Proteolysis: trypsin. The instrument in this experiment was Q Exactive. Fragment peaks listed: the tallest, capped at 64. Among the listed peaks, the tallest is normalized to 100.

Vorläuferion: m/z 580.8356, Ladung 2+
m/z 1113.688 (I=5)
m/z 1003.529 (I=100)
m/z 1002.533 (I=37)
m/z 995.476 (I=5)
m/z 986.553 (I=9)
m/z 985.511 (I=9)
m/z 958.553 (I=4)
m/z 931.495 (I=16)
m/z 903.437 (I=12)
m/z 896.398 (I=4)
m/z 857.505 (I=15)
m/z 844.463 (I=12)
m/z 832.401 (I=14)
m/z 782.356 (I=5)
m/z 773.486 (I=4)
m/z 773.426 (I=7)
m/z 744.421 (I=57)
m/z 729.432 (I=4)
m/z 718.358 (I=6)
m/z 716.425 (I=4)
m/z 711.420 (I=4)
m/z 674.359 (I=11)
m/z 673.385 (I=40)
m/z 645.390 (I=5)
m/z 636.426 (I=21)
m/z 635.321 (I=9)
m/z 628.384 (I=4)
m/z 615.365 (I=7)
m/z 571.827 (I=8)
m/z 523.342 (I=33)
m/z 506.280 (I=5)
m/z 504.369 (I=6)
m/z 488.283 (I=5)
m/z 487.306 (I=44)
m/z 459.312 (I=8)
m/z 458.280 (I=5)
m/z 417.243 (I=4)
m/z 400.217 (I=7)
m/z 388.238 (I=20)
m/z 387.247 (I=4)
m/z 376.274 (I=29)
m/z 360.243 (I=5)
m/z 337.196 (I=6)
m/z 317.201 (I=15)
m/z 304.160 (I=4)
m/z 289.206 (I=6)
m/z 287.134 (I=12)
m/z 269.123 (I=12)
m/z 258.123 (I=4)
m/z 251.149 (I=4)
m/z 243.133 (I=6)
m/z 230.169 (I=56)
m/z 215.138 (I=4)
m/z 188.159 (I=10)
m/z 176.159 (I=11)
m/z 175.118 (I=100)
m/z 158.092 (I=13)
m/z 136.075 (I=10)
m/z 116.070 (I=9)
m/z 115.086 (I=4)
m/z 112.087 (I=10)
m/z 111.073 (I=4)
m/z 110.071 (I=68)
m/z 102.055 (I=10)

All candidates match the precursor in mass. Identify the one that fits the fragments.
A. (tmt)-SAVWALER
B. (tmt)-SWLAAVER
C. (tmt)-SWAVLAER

Option A, (tmt)-SAVWALER.

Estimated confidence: confident, 99%
Ions assigned:
ion	m/z
y1 +R	175.118
y2 +E	304.160
y3 +L	417.243
y4 +A	488.283
y5 +W	674.359
y6 +V	773.426
y7 +A	844.463
b1 +(tmt)-S	317.201
b2 +A	388.238
b3 +V	487.306
b4 +W	673.385
b5 +A	744.421
b6 +L	857.505
b7 +E	986.553
y1-NH3	158.092
y2-NH3	287.134
y3-NH3	400.217
a1	289.206
a2	360.243
a3	459.312
a4	645.390
a5	716.425
a7	958.553
prec-H2O^2+	571.827
internal LE-CO	215.138
internal LE	243.133
internal WA	258.123
E immonium	102.055
R-NH3 immonium	112.087
whole tag	230.169